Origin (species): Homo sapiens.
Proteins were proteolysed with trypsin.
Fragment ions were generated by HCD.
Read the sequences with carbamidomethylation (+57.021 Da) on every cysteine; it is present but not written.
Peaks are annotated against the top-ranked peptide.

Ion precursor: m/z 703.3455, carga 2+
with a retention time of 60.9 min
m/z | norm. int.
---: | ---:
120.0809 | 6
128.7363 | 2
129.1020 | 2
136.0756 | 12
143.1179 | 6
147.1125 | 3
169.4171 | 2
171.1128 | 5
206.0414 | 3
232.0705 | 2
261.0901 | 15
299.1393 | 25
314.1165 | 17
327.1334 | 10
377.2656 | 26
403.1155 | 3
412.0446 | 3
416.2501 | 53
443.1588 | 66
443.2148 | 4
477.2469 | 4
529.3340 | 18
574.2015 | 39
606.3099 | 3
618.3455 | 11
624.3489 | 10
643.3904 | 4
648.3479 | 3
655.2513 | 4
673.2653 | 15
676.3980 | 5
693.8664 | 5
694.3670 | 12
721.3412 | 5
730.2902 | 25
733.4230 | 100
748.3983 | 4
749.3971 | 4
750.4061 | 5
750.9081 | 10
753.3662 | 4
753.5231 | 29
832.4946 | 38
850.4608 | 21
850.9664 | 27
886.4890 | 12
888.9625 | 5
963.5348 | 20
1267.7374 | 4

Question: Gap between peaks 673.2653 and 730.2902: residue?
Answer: Spacing 57.0249 -> glycine (G), residue mass 57.0215.

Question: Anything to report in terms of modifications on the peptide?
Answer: Reportable modification: yes; cyclisation to pyroglutamate on the N-terminus.

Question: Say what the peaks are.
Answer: y1 +K 147.1125, y4 +PAT 416.2501, y5 +L 529.3340, y6 +F 676.3980, y7 +G 733.4230, y8 +V 832.4946, y9 +M 963.5348, b3 +(pyro)-QAM 314.1165, b4 +E 443.1588, b5 +M 574.2015, b6 +V 673.2653, b7 +G 730.2902, y1-H2O 129.1020, b6-H2O 655.2513, int. ME 261.0901, F immonium 120.0809

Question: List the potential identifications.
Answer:
1. (pyro)-QAMEMVGFLPATK (confidence 99%)

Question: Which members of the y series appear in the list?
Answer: y1, y4, y5, y6, y7, y8 and y9.

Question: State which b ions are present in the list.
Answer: b3, b4, b5, b6 and b7.

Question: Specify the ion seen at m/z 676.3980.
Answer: m/z 676.3980 is labelled y6, which refers to the last 6 residues (FLPATK), charge 1+.

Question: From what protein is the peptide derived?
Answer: Unconventional myosin-IXb (MYO9B, Q13459), residues 386 to 398.